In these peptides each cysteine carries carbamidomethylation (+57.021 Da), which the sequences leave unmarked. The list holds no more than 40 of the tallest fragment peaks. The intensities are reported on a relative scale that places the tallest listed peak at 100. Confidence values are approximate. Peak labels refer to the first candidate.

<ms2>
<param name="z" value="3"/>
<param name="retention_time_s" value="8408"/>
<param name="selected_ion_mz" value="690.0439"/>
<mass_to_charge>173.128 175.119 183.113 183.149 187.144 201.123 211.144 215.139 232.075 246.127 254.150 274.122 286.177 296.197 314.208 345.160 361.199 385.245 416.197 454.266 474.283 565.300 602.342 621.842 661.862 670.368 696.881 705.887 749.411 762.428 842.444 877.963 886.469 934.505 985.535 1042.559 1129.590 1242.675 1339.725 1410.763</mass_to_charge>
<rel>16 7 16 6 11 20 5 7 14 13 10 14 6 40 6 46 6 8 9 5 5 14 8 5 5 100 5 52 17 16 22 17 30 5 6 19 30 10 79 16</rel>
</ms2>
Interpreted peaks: {"173.128": "a2", "175.119": "y1", "183.113": "b2-H2O", "183.149": "internal-PL-CO", "187.144": "internal-TL-CO", "201.123": "b2", "211.144": "internal-PL", "215.139": "internal-TL", "232.075": "internal-AC", "246.127": "internal-CL-CO", "274.122": "internal-CL", "286.177": "internal-TLA", "296.197": "b3-H2O", "314.208": "b3", "345.160": "internal-LAC", "361.199": "y2", "385.245": "b4", "416.197": "internal-ACLA", "454.266": "internal-PLSGV", "474.283": "y3", "565.300": "y9²⁺", "602.342": "y4", "621.842": "y10²⁺", "670.368": "y11²⁺", "696.881": "y12-H2O²⁺", "705.887": "y12²⁺", "749.411": "y5", "762.428": "y13²⁺", "842.444": "y14²⁺", "877.963": "y15²⁺", "886.469": "y6", "934.505": "y16²⁺", "985.535": "y7", "1042.559": "y8", "1129.590": "y9", "1242.675": "y10", "1339.725": "y11", "1410.763": "y12"}
Matches:
1) VTLACLAPLSGVHFQLWR | 0.99
PTMs: only the fixed ones; Formula: C96H150N26O23S; Observed mass: 2067.110 Da

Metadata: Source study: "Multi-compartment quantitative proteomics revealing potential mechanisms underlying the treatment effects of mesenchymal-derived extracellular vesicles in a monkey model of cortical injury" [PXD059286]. Sample: Macaca mulatta. The sample: material: depleted plasma; health: cortical injury of primary motor cortex; time: 14 days after injury (before second infusion). The sample was digested using trypsin. Spectra from Orbitrap Fusion Lumos, fragmentation method HCD.